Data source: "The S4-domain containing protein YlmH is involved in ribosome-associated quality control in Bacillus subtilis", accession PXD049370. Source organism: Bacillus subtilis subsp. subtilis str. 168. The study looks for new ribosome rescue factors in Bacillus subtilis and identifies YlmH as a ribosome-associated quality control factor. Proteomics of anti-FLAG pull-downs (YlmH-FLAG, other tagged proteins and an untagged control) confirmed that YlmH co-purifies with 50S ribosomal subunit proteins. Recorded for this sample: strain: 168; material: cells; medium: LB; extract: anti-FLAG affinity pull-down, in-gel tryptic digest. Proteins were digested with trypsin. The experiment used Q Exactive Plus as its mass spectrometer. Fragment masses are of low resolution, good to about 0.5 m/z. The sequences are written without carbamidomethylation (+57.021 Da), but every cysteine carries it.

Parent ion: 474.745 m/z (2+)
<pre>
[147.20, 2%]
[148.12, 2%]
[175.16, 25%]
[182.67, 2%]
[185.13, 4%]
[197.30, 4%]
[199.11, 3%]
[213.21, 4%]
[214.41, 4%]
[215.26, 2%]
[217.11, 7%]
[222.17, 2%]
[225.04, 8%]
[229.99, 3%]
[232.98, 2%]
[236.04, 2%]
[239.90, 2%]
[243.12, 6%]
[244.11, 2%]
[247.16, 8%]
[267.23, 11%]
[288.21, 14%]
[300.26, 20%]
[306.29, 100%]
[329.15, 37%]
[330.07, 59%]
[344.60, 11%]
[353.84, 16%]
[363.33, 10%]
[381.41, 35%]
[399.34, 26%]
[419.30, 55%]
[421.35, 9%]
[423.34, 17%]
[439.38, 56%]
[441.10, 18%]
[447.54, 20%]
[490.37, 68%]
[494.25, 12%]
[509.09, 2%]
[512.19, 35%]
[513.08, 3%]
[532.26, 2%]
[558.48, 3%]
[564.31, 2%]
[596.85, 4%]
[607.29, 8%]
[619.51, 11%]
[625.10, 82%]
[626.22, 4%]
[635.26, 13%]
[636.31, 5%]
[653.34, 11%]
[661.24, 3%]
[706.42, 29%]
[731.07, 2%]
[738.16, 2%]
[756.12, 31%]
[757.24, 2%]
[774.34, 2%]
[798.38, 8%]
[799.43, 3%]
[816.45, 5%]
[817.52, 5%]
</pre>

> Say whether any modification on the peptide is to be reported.
None.

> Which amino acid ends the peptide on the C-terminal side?
R, that is, arginine.

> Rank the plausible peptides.
ELSEALMR
Confidence: almost certain, 99%

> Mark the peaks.
y1 (175.16); b2 (243.12); y2-H2O (288.21); y2 (306.29); y6 2+ (353.84); y3 (419.30); y4 (490.37); y5 (619.51); y6 (706.42); b7 (774.34)

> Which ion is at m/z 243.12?
The signal at m/z 243.12 is annotated b2: the first 2 residues (EL), charge 1+.

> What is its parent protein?
Stage 0 sporulation protein J (spo0J, P26497), residues 98 to 105.

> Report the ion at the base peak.
m/z 306.29 is due to y2, that is, the last 2 residues (MR), charge 1+.

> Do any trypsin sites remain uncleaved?
Zero.